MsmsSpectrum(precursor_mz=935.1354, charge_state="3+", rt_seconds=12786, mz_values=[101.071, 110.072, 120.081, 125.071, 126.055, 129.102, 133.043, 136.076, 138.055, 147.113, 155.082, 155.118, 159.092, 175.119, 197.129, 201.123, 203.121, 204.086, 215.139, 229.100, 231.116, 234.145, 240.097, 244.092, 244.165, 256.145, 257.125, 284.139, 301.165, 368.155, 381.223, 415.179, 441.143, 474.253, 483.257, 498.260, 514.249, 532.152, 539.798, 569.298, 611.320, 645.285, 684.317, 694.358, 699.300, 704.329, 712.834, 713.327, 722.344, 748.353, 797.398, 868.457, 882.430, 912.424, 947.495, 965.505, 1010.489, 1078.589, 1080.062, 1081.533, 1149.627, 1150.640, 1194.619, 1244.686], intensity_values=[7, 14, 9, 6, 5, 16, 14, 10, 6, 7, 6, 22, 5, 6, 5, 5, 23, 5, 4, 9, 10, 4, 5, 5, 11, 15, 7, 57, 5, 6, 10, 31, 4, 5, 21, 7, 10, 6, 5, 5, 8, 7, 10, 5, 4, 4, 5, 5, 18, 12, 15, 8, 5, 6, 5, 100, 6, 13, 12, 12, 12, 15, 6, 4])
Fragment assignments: y1 +K 147.113, y2 +P 244.165, y3 +H 381.223, y5 +TE 611.320, y8 +GTV 868.457, y9 +P 965.505, y9^2 483.257, y10 +L 1078.589, y10^2 539.798, y11 +A 1149.627, y20^2 1080.062, b2 +VM 231.116, b4 +PW 514.249, b5 +M 645.285, y1-H2O 129.102, y9-H2O 947.495, y9-H2O^2 474.253, a2 203.121, int PG 155.082, int TV 201.123, int MP 229.100, int DQ 244.092, int PW-CO 256.145, int QQ 257.125, int PW 284.139, int TEH 368.155, int MPW 415.179, int PTALD 498.260, int PWMPTA 684.317, imm. Q 101.071, imm. H 110.072, imm. W 159.092, y11 iso1 1150.640
Top candidate: VMPWMPTALDQQQQALPGTVTEHPK (0.90)
Mods: none
Theoretical neutral mass: 2802.3833 Da
Order taken from the database: V1-M2, P3-W4, P6-Q14, G18-V20, T21-E22

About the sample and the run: The sample material stems from Homo sapiens. The sample: material: ejaculated spermatozoa. The peptides result from digestion with trypsin. Fragmentation type: HCD.